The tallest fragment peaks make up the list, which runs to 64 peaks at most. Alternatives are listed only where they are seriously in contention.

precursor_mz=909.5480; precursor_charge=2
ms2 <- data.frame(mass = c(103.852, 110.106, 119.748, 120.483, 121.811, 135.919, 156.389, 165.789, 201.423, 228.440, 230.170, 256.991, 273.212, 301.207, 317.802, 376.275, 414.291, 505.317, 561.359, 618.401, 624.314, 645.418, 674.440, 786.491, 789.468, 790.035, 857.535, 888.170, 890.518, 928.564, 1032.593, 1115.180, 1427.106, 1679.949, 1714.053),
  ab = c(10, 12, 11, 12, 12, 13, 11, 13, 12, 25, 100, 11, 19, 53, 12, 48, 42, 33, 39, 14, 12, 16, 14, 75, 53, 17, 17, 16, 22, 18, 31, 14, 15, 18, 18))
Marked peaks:
- 376.275: y1
- 505.317: y2
- 618.401: y3
- 786.491: y5
- 857.535: y6
- 928.564: y7
- 301.207: b1
- 414.291: b2
- 561.359: b3
- 674.440: b4
- 789.468: b5
- 890.518: b6
- 1032.593: b8
- 273.212: a1
- 230.170: tag ion
Call: (tmt)-ALFLDTAAPAIEK(tmt)
Conf.: firm
Precursor error: +6.1 ppm | Cleavages seen: 11 of 12 | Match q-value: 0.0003 | From protein: Mitochondrial ribosomal protein L41 (MRPL41, G1SQS5) | Species: Oryctolagus cuniculus | Residues whose order the peaks leave open: P9-A10

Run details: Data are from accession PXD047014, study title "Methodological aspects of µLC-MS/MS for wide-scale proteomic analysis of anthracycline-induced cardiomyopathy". Species: Oryctolagus cuniculus. Experimental condition: strain: New Zealand White; material: left ventricular myocardium; tmt channels: daunorubicin-treated and saline control, 3 animals each. Digestion: trypsin. For these measurements the instrument was Q Exactive and fragmentation was done by HCD.